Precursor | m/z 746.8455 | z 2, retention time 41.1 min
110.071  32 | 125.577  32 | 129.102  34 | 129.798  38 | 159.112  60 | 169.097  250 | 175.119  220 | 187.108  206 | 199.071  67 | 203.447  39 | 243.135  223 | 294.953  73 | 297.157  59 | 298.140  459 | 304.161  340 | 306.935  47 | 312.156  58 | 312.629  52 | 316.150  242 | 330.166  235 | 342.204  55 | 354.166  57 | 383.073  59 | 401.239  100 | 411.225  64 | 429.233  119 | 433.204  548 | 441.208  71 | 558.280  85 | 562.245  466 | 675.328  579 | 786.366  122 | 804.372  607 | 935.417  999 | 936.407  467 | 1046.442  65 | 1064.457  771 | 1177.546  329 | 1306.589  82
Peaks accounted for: y1 at 175.119; y2 at 304.161; y3 at 433.204; y4 at 562.245; y5 at 675.328; y6 at 804.372; y7 at 935.417; y8 at 1064.457; y9 at 1177.546; y10 at 1306.589; b2 at 187.108; b3 at 316.150; b4 at 429.233; b5 at 558.280; y6-H2O at 786.366; y8-H2O at 1046.442; b2-H2O at 169.097; b3-H2O at 298.140; b4-H2O at 411.225; a2 at 159.112; a4 at 401.239; internal Q(deam)L at 243.135; internal SQ(deam)L-H2O at 312.156; internal SQ(deam)L at 330.166
Ranking:
1. VSQ(deam)LEMELEEER	99%
Elemental formula: C61H101N15O26S
Calculated mass: 1491.6763 Da
Precursor mass error: +0.1 ppm
Backbone bonds with an ion: 10 of 11
Source protein: Cingulin-like protein 1 (CGNL1, Q0VF96)
Residues: 1070-1081

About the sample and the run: Source species: Homo sapiens. The sample was digested using trypsin. The data were collected using HCD fragmentation.